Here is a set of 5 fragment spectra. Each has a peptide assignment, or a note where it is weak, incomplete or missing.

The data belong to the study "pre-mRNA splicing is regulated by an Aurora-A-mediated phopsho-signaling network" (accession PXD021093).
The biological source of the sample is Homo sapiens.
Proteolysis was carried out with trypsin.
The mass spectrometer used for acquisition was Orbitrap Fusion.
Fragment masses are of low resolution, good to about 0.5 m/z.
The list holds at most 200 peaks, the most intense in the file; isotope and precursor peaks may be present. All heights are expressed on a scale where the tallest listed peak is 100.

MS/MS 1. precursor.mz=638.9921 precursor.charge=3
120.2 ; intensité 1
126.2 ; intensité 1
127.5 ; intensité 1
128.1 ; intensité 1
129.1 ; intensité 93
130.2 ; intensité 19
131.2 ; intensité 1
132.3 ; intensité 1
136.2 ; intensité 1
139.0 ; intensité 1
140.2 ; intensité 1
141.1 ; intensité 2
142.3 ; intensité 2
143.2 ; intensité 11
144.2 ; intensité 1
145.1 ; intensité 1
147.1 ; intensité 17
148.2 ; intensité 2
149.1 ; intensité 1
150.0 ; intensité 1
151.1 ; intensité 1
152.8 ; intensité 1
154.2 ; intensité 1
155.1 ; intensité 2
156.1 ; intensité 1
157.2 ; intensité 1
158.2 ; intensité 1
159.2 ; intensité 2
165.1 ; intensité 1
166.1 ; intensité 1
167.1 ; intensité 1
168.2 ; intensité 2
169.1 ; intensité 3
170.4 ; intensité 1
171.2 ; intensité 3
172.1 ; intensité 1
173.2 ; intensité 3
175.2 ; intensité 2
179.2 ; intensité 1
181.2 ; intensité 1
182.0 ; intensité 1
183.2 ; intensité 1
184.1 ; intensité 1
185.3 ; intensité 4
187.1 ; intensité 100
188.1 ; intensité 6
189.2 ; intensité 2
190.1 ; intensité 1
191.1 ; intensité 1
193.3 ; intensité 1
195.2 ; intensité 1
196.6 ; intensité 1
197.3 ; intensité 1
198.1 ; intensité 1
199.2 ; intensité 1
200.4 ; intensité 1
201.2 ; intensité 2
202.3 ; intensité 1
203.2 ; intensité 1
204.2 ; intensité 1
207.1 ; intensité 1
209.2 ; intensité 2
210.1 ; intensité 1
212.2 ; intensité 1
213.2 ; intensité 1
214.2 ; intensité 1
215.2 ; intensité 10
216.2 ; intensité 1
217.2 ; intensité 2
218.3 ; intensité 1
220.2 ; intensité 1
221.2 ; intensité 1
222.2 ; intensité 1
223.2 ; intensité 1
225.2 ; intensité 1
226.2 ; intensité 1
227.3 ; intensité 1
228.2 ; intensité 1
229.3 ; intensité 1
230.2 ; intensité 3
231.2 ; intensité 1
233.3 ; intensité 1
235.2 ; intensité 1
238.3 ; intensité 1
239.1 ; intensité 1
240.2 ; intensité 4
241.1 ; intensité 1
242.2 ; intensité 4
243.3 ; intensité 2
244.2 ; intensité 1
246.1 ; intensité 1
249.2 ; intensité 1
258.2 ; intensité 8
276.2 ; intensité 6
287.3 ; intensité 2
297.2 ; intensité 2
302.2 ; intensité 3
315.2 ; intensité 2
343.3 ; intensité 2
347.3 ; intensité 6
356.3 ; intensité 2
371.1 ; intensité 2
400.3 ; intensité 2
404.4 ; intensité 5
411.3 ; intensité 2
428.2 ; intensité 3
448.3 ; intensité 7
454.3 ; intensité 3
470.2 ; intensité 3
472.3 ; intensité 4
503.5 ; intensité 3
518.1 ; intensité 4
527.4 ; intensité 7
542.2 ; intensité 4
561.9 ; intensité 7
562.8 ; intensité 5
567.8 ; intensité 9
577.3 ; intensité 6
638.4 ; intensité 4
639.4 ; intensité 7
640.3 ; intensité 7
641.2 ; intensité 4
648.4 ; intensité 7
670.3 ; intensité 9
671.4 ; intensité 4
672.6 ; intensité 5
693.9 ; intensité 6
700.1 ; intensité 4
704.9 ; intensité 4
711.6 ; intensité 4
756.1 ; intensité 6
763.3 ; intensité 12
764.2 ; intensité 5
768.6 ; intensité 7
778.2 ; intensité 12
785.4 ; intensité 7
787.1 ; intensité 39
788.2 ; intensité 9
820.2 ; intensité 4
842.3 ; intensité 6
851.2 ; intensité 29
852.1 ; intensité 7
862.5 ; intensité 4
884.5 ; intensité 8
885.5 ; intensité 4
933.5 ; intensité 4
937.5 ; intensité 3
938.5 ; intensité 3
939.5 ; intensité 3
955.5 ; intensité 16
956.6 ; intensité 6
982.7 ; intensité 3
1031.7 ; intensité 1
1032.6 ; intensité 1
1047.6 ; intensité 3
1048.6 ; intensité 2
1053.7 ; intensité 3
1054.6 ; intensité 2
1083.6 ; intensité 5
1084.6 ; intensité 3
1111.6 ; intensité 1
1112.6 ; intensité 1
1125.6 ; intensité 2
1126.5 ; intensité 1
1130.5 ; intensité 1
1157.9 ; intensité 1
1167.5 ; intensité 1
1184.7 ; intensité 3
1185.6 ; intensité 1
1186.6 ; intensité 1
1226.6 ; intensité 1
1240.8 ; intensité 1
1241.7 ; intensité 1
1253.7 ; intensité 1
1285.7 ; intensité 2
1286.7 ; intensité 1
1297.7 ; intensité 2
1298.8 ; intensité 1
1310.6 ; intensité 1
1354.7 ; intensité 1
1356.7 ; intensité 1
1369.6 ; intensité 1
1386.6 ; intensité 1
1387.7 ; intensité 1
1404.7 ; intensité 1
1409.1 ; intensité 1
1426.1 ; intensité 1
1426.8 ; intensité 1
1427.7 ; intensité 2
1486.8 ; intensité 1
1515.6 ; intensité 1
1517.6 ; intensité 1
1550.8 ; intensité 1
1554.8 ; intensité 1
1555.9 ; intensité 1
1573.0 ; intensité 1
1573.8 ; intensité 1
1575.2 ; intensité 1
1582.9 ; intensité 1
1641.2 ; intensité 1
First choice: unknown

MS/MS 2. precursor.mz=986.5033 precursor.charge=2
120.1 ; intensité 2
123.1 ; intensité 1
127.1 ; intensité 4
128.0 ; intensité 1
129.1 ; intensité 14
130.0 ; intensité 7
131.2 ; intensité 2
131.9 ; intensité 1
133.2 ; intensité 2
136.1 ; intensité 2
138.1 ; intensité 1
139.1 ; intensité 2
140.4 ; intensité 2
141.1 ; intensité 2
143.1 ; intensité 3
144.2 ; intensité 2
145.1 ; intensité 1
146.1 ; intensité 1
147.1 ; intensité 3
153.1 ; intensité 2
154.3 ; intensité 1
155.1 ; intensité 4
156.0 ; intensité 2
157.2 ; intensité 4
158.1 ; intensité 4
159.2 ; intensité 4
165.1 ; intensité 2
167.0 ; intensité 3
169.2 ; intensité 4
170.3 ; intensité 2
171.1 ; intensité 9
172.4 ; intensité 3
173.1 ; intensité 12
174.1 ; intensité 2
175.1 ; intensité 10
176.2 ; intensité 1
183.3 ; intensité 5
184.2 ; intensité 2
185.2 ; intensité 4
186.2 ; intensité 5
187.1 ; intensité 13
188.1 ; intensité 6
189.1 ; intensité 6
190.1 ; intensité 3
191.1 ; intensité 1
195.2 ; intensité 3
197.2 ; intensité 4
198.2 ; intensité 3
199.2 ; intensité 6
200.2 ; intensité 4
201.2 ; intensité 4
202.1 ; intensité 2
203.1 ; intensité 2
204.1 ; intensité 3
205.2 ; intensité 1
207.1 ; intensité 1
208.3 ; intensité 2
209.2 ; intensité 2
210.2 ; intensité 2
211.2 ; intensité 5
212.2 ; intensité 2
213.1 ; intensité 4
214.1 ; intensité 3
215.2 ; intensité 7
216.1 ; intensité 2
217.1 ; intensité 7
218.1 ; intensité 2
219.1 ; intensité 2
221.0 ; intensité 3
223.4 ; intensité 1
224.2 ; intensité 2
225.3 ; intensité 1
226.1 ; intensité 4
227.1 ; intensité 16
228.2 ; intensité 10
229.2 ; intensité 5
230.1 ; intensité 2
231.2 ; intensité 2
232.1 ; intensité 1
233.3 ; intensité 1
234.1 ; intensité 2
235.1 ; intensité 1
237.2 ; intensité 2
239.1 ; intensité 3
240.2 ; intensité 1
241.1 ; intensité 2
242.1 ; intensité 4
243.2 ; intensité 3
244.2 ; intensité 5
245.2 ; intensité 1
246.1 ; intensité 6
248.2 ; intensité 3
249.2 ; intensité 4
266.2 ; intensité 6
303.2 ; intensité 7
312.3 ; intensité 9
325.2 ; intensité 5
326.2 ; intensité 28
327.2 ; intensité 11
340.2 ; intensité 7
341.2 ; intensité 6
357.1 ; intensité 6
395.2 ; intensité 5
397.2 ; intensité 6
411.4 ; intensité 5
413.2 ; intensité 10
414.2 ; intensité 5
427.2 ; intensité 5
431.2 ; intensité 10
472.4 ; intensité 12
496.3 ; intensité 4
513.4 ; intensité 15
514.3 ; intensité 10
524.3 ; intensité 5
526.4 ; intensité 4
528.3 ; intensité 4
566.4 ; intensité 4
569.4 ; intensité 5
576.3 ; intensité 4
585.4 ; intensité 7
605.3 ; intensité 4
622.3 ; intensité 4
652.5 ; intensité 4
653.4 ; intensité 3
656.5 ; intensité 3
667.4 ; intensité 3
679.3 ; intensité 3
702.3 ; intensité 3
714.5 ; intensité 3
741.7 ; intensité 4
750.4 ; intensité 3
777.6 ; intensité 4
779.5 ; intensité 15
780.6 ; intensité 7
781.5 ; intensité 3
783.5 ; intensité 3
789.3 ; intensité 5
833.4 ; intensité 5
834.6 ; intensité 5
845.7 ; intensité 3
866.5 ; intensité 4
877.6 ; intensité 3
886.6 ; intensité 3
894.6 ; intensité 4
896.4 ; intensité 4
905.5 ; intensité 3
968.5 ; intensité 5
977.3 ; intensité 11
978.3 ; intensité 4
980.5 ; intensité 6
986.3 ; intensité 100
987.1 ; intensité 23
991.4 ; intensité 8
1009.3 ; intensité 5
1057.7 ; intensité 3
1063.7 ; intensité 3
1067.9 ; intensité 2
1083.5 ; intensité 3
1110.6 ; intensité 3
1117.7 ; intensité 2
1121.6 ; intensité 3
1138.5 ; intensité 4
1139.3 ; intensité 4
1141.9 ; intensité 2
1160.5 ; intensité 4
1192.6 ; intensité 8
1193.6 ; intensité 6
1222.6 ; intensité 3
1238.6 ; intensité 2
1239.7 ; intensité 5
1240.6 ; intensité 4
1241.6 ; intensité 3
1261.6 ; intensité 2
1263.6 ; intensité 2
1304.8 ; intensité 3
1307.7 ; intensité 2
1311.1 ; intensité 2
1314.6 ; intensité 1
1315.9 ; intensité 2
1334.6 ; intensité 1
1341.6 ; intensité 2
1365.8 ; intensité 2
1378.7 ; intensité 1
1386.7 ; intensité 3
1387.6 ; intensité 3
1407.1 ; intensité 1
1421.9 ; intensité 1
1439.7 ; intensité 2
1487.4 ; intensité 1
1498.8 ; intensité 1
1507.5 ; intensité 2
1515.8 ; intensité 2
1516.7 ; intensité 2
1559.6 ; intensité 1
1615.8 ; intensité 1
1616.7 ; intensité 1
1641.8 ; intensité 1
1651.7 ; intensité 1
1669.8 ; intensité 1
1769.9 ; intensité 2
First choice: ISRVEFTFPDFVTEGAR at M+1
Probability correct: 99%
Formula: C90H135N23O27
Share of listed intensity explained: 18%
Source protein: Aurora kinase A (AURKA, O14965)
Species: Homo sapiens
Peak labels:
  120.1 Imm-F
  158.1 y_1-17
  173.1 a_2
  175.1 y_1
  246.1 y_2
  303.2 y_3
  340.2 b_3-17
  357.1 b_3
  496.3 y_9^2+
  585.4 b_5
  714.5 b_6-18
  779.5 y_7
  780.6 y_7 isotope
  833.4 b_7
  894.6 y_8
  977.3 precursor-18^2+
  980.5 b_8
  991.4 y_9
  1121.6 y_10-17
  1138.5 y_10
  1192.6 b_10
  1193.6 b_10 isotope
  1222.6 y_11-17
  1239.7 y_11
  1240.6 y_11 isotope
  1386.7 y_12
  1387.6 y_12 isotope
  1515.8 y_13
  1516.7 y_13 isotope

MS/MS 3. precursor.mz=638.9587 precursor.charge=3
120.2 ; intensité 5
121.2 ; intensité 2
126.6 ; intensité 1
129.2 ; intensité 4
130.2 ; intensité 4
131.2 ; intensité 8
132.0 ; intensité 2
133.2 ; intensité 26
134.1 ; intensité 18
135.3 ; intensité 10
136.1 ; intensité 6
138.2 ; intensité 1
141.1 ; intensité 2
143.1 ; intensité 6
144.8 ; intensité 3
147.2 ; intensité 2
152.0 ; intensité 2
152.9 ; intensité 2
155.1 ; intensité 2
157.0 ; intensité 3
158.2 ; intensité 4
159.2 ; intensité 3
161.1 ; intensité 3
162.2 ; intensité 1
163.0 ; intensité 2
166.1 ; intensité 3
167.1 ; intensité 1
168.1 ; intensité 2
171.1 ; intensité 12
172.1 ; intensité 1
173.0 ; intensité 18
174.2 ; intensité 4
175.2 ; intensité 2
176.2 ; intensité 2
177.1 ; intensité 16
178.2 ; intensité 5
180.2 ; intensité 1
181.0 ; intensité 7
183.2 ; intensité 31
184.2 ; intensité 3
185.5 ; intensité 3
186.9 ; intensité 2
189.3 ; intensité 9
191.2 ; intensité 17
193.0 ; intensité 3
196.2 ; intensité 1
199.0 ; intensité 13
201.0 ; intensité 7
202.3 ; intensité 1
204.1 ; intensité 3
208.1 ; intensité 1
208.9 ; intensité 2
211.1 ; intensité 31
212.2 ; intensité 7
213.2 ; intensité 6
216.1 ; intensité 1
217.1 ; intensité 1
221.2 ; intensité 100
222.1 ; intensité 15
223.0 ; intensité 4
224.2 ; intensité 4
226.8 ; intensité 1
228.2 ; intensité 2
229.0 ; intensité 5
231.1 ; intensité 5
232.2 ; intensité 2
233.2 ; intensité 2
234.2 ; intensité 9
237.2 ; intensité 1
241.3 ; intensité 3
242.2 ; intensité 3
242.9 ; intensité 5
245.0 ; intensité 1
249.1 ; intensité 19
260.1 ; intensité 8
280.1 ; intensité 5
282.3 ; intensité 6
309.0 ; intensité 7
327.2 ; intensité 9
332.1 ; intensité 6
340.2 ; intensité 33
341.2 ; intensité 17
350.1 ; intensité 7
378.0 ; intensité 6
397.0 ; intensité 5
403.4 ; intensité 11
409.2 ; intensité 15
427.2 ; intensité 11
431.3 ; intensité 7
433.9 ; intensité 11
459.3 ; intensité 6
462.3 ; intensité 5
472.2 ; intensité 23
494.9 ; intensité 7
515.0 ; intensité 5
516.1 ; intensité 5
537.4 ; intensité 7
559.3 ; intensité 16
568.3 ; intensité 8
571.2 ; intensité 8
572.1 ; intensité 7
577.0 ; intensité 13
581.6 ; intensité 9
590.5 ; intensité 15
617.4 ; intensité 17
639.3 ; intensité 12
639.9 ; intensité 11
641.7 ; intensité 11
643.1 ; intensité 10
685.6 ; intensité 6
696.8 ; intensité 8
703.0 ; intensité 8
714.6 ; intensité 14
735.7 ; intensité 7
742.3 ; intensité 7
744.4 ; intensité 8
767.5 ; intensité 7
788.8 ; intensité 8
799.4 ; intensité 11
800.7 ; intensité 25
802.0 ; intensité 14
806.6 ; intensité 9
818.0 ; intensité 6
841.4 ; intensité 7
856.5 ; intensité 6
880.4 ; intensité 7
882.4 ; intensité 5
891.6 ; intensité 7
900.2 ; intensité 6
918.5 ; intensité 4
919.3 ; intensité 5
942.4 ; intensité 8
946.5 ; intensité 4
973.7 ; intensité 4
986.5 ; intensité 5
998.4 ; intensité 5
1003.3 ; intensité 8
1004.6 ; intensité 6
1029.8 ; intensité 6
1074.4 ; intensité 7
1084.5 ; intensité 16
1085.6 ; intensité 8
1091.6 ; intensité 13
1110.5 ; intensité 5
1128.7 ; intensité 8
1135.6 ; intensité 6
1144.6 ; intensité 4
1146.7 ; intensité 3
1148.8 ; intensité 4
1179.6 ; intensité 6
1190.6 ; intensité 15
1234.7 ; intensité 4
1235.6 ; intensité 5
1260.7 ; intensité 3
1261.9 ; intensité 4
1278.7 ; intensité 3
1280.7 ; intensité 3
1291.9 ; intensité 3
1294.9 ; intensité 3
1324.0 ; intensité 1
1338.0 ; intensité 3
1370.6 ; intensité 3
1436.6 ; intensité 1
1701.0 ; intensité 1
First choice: KTDNGTEAWGSSATQTFN
Probability correct: 90%
Formula: C80H119N23O32
Error: +7.9 ppm
Share of listed intensity explained: 18%
Source protein: Trinucleotide repeat-containing gene 6A protein (TNRC6A, Q8NDV7)
Species: Homo sapiens
Peak labels:
  120.2 Imm-F
  133.2 y_1
  173.0 b_3^2+
  221.2 b_4-18^2+
  280.1 y_2
  327.2 b_3-18
  409.2 b_8^2+
  459.3 b_4
  516.1 b_5
  617.4 b_6
  799.4 b_8-18
  1003.3 b_9
  1234.7 b_12

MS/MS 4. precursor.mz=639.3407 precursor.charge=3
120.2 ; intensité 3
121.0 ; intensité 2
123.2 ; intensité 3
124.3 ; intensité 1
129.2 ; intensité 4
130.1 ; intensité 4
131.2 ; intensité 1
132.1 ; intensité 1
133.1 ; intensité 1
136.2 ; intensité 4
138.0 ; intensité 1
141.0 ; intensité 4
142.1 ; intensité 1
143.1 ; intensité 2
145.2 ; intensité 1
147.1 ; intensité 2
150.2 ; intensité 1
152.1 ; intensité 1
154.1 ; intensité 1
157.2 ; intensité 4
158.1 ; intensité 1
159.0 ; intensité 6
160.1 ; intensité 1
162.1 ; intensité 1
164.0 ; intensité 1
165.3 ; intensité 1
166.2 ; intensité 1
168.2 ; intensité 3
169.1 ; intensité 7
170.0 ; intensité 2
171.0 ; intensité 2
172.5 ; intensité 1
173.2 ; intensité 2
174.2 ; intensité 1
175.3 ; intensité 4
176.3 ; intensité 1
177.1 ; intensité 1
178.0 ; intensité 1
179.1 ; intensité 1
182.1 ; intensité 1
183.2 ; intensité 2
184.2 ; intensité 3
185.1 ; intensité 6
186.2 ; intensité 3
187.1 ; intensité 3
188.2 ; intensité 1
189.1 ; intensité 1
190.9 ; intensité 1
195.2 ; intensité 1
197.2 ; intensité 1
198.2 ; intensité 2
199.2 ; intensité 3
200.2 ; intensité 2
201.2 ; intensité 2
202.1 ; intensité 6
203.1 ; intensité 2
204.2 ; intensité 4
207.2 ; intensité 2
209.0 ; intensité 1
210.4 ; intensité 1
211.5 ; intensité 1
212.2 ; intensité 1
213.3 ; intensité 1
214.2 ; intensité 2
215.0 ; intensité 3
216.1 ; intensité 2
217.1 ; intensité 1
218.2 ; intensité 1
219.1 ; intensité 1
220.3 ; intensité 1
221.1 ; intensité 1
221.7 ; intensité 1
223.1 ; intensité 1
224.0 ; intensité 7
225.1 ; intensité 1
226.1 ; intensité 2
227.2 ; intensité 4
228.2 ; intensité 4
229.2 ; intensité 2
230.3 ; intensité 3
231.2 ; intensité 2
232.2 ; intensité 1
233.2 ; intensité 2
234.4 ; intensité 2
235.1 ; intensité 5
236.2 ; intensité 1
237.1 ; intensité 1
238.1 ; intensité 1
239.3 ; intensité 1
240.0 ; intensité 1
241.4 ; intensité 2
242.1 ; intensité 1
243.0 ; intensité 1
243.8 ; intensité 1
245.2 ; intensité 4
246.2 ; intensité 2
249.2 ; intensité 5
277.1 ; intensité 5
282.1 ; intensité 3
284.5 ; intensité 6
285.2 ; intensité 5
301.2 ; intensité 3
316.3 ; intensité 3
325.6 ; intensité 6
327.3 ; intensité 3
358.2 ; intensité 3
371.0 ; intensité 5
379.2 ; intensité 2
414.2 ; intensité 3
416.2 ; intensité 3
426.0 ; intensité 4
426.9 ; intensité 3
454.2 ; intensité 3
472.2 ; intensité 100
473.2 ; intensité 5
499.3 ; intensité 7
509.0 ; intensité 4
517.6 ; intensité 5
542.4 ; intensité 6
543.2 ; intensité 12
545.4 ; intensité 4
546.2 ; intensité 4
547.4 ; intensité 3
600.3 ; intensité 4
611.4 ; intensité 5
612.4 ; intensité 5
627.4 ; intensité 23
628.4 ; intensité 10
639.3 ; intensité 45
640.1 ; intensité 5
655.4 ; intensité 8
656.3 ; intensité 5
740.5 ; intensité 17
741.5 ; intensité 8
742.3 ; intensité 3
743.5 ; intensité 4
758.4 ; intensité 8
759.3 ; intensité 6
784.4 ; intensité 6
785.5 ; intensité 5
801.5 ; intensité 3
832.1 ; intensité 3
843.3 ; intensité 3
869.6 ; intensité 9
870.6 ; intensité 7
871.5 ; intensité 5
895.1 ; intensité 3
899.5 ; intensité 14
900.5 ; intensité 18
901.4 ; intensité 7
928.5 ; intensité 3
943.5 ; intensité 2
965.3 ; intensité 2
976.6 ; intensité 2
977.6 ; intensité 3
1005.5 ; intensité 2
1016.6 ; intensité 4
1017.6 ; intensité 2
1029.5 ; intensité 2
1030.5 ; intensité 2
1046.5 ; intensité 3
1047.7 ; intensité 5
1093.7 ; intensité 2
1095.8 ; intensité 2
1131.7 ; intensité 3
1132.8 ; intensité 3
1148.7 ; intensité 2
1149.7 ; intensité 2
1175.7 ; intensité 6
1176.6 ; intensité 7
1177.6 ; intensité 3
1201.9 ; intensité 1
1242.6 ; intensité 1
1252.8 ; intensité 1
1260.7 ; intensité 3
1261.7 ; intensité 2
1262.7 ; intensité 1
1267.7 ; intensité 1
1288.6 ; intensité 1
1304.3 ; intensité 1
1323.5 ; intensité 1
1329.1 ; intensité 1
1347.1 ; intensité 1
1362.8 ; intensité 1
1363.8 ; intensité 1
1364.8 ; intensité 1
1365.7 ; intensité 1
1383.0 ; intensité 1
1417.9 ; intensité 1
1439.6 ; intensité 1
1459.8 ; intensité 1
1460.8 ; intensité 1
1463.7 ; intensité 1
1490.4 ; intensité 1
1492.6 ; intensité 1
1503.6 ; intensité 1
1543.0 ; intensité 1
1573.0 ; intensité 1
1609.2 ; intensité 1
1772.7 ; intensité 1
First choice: RQWALEDFEIGRPLGK at M+1
Probability correct: 60%
Also possible: RQ[Deamidated]WALEDFEIGRPLGK (prob. 15%); none of these (prob. 25%)
Peak labels (best match):
  120.2 Imm-F
  130.1 y_1-17
  143.1 b_2^2+
  204.2 y_2
  285.2 b_2
  414.2 y_4
  542.4 b_4
  627.4 y_6
  628.4 y_6 isotope
  655.4 b_5
  740.5 y_7
  741.5 y_7 isotope
  784.4 b_6
  869.6 y_8
  870.6 y_8 isotope
  899.5 b_7
  1016.6 y_9
  1017.6 y_9 isotope
  1046.5 b_8
  1131.7 y_10
  1175.7 b_9
  1260.7 y_11
  1261.7 y_11 isotope

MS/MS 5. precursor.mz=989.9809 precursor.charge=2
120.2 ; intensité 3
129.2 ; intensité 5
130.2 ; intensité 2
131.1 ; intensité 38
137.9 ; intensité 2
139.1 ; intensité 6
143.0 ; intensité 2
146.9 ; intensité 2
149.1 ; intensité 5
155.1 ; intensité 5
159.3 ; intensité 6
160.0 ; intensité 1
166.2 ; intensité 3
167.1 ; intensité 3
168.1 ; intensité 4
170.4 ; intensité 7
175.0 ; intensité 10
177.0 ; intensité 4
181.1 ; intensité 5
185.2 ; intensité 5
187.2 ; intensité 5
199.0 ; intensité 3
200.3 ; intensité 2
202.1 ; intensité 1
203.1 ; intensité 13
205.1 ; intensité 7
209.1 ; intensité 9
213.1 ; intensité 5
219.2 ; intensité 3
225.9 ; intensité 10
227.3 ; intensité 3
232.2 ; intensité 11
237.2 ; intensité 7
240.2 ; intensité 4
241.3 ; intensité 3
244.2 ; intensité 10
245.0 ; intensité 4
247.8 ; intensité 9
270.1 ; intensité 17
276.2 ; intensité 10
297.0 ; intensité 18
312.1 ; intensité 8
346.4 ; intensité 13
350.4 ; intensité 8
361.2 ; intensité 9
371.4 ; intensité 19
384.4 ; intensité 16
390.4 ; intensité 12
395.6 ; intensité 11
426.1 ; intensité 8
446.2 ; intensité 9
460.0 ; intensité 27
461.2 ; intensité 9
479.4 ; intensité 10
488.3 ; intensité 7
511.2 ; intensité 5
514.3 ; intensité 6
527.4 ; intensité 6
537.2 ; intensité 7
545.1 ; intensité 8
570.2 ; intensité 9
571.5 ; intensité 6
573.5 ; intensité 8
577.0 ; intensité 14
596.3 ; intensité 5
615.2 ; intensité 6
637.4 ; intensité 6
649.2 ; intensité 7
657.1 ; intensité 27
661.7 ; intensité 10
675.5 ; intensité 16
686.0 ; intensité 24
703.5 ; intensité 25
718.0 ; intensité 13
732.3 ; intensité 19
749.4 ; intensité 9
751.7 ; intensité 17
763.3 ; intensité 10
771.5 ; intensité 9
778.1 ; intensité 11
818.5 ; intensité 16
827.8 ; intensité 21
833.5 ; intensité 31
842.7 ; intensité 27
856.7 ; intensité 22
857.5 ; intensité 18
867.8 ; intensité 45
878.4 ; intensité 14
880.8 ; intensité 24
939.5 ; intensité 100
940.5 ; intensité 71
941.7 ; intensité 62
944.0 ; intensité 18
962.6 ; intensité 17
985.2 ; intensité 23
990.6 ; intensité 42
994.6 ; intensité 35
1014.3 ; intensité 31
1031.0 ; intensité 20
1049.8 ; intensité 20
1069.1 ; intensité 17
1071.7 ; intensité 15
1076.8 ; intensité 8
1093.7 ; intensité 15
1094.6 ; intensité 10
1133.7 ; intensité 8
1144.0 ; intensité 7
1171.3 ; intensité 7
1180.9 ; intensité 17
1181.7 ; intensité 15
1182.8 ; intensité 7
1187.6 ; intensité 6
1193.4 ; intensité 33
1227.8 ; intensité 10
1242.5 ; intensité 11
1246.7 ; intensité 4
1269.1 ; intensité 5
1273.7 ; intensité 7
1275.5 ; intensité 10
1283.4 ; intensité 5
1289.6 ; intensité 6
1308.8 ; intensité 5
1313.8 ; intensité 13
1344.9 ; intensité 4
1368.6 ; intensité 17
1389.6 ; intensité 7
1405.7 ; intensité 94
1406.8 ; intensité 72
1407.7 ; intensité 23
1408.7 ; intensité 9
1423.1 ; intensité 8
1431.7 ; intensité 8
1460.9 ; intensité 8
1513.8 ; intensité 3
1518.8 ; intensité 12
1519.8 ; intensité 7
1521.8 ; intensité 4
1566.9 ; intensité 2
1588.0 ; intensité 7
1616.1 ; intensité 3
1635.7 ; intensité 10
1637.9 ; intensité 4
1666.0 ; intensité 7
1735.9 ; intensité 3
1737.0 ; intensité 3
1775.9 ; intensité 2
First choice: DKTDLPQSVVYQNEEGR at M+1
Probability correct: 99%
Formula: C83H132N24O32
Share of listed intensity explained: 23%
Source protein: Centrosomal protein of 192 kDa (CEP192, Q8TEP8)
Species: Homo sapiens
Peak labels:
  175.0 y_1
  227.3 b_2-17
  232.2 y_2
  244.2 b_2
  361.2 y_3
  460.0 b_4
  461.2 b_4 isotope
  573.5 b_5
  703.5 y_12^2+
  732.3 y_6
  867.8 y_15^2+
  878.4 y_7-17
  994.6 y_8
  1093.7 y_9
  1094.6 y_9 isotope
  1246.7 b_11
  1308.8 y_11
  1405.7 y_12
  1406.8 y_12 isotope
  1518.8 y_13
  1519.8 y_13 isotope
  1775.9 a_16